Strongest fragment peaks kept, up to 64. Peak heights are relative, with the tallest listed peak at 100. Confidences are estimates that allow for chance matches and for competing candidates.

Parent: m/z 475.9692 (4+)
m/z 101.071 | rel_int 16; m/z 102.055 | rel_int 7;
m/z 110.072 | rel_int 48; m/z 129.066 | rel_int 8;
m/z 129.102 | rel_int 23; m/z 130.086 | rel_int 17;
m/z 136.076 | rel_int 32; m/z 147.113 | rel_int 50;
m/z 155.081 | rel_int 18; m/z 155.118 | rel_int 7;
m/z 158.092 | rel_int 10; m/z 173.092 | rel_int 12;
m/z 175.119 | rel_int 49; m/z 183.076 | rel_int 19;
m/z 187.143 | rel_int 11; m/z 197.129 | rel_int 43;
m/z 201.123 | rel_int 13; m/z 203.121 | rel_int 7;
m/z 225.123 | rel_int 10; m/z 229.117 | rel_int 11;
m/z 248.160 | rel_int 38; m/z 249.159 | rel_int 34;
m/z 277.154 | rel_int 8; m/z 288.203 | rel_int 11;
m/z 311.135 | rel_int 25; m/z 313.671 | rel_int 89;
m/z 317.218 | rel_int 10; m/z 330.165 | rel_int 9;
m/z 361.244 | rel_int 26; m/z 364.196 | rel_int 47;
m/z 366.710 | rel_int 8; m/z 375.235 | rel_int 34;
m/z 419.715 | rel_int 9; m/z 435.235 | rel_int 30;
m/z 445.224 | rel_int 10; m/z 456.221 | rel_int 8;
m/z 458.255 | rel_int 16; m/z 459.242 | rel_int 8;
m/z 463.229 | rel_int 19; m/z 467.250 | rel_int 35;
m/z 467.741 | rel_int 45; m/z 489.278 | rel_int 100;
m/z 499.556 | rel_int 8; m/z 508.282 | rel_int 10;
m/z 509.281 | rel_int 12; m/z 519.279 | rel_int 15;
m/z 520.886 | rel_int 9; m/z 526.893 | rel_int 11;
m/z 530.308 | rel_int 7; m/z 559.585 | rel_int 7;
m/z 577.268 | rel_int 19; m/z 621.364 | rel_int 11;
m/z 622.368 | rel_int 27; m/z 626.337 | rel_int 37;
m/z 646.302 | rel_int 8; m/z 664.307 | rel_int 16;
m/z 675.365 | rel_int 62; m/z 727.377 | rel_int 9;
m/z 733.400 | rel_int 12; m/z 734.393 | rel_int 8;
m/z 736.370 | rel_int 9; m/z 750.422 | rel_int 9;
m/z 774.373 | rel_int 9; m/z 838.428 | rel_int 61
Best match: [Gln->pyro-Glu]-QLVMNHM[Oxidation]HHEDQQVR [45%] or [Gln->pyro-Glu]-QLVM[Oxidation]NHMHHEDQQVR [45%]
Source protein: V-type proton ATPase subunit H (Atp6v1h, Q8BVE3); Measured neutral mass: 1899.848 Da
What each peak is (best match):
  101.071 immonium Q
  102.055 immonium E
  110.072 immonium H
  158.092 y(1)-NH3
  175.119 y(1)
  197.129 a(2)
  225.123 b(2)
  456.221 y(7)^2+
  530.308 y(4)
  559.585 y(13)^3+
  774.373 y(6)

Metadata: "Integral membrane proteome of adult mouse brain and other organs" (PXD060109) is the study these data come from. Source organism: Mus musculus. Sample conditions: genotype: wild type; material: kidney; extract: integral membrane fraction (carbonate-extracted); time: adult. Digestion protease: trypsin.